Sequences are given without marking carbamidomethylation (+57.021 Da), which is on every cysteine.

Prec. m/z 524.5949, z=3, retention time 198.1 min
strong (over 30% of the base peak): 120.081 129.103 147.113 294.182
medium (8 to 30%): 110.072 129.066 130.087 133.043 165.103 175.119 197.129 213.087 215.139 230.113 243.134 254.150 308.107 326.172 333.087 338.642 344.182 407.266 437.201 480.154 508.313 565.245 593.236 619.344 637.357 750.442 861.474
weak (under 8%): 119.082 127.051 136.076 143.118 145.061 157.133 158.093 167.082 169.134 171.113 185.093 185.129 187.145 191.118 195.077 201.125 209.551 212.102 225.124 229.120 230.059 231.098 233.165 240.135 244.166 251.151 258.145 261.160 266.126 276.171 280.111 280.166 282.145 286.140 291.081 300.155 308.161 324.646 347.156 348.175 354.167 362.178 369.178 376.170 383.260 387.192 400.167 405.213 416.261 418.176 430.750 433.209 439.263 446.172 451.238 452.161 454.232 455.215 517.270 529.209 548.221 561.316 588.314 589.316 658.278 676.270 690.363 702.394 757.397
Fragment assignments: 120.081 [Imm-F], 294.182 [y2], 129.103 [y1-H2O], 147.113 [y1], 637.357 [y5], 750.442 [y6], 308.107 [b2], 344.182 [internal IET], 508.313 [y4], 130.087 [y1-NH3], 326.172 [internal IET-H2O], 480.154 [b4], 333.087 [internal CN[Deamidated]G], 407.266 [y3], 565.245 [a5], 619.344 [y5-H2O], 861.474 [y7-NH3], 593.236 [b5], 133.043 [Imm-C(cam)], 286.140 [internal N[Deamidated]GL], 446.172 [internal CN[Deamidated]GL], 276.171 [y2-H2O], 430.750 [y7-H2O^2], 280.111 [a2], 676.270 [b6-H2O], 452.161 [a4]
Match: FCN[Deamidated]GLTQIETLFK, probable
Chemical formula: C71H110N16O22S; Mass error: -4.6 ppm; Explained intensity: 54%; From protein: Creatine kinase B-type (CKB, A0ABI7XBY7); Species: Felis catus

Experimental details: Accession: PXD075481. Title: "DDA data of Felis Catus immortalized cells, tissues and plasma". Taxonomy: Felis catus. Recorded for this sample: material: brain tissue; health: healthy. Protease for the digest: trypsin. Recorded with HCD fragmentation (instrument: Q Exactive HF).